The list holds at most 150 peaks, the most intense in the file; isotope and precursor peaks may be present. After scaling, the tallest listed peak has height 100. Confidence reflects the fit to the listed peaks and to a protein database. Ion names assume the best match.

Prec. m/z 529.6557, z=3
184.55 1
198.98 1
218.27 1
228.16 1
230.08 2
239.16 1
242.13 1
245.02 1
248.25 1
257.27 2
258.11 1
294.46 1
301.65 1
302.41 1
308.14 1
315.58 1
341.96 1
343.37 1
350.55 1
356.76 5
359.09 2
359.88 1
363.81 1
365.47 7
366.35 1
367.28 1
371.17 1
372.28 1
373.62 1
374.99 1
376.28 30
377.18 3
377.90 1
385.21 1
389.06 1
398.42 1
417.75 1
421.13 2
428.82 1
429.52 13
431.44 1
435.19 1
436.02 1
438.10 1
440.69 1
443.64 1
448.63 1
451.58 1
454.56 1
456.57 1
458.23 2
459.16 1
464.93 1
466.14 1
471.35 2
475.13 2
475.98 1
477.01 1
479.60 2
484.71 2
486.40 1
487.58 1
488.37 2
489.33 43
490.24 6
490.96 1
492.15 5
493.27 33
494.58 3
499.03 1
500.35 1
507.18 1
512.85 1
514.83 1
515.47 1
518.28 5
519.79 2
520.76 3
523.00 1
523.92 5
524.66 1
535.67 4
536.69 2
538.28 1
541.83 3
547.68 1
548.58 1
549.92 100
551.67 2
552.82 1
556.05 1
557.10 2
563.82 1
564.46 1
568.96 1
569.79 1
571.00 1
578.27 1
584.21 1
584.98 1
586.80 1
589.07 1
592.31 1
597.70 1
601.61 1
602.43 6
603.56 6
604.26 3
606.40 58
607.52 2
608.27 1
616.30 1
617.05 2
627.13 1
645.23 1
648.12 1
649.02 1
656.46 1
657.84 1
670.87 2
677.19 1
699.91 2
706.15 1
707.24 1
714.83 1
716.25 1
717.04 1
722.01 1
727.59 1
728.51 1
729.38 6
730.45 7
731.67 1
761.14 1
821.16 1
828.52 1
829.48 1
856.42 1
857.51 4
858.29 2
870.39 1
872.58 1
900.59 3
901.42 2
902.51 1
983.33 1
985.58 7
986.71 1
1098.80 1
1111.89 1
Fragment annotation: [(549.92, "b7++"), (606.40, "b8++"), (489.33, "y2"), (493.27, "b6++"), (376.28, "y1"), (429.52, "b5++ or y5++"), (730.45, "y4"), (985.58, "b6"), (602.43, "y3"), (729.38, "b4"), (490.24, "y2 M+1"), (857.51, "b5"), (377.18, "y1 M+1"), (471.35, "y2-H2O"), (488.37, "b2"), (986.71, "b6 M+1")]
Interpretation: [TMT6plex]-EEQLQQILK[TMT6plex]
Estimated confidence: 0.99
PTMs: a TMT 6/10/11-plex tag on the N-terminus and a TMT 6/10/11-plex tag on K9
Formula: C65[13C]8H125N15[15N]2O21
Error: +0.5 ppm
Matched intensity: 67%
Bonds covered: 6 of 8
Protein's organism: Homo sapiens

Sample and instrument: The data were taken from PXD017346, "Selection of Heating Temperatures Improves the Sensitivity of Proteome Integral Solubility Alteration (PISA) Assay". The sample was obtained from Homo sapiens. Sample conditions: material: cell line lysate. The sample was digested using trypsin. How were the spectra acquired? On Orbitrap Fusion, using CID. The fragment scans are low resolution (about ±0.5 m/z).